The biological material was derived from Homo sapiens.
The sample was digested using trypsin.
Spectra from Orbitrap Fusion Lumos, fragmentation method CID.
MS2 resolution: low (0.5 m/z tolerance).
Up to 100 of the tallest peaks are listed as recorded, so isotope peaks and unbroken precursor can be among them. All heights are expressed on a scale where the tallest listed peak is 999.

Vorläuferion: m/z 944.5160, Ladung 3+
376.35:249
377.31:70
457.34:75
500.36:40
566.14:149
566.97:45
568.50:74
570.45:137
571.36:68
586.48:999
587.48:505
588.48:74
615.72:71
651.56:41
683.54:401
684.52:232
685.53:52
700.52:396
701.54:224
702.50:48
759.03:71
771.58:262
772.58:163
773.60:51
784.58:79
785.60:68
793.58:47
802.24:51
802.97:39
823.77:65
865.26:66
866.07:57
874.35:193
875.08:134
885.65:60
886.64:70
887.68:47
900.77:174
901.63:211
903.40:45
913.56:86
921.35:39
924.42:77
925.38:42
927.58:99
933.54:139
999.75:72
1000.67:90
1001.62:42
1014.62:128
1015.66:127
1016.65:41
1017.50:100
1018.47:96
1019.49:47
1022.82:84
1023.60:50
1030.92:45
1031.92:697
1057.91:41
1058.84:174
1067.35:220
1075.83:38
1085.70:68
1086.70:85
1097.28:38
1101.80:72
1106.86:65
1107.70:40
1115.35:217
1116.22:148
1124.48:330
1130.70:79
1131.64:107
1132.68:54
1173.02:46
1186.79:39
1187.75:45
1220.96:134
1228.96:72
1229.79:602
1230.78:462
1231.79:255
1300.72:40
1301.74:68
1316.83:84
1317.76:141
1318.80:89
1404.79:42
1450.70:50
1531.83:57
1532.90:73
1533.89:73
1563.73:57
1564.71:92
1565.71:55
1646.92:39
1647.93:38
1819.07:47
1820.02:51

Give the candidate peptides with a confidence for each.
[TMT6plex]-NILITTNMVSSQNTANEANPLK[TMT6plex]
Confidence: almost certain, 99%

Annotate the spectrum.
  586.48 y3
  1229.79 b9
  587.48 y3 M+1
  1230.78 b9 M+1
  683.54 b4
  700.52 y4
  771.58 y5
  376.35 y1
  684.52 b4 M+1
  701.54 y4 M+1
  874.35 b14++
  900.77 b15-H2O++ or y6
  772.58 y5 M+1
  566.14 b8++
  570.45 b3
  1014.62 y7
  1131.64 y19++
  1316.83 b10
  784.58 b5
  1130.70 b8
  457.34 b2
  568.50 y3-H2O
  999.75 b7
  377.31 y1 M+1
  571.36 b3 M+1
  1085.70 y8
  885.65 b6
  1531.83 b12
  1300.72 y10
  1186.79 y9

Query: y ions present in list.
y1, y3, y4, y5, y7, y8, y9, y10 and y19.

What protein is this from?
Transcription initiation factor TFIID subunit 9B (TAF9B, Q9HBM6), residues 218 to 239.

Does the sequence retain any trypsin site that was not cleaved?
No missed cleavages.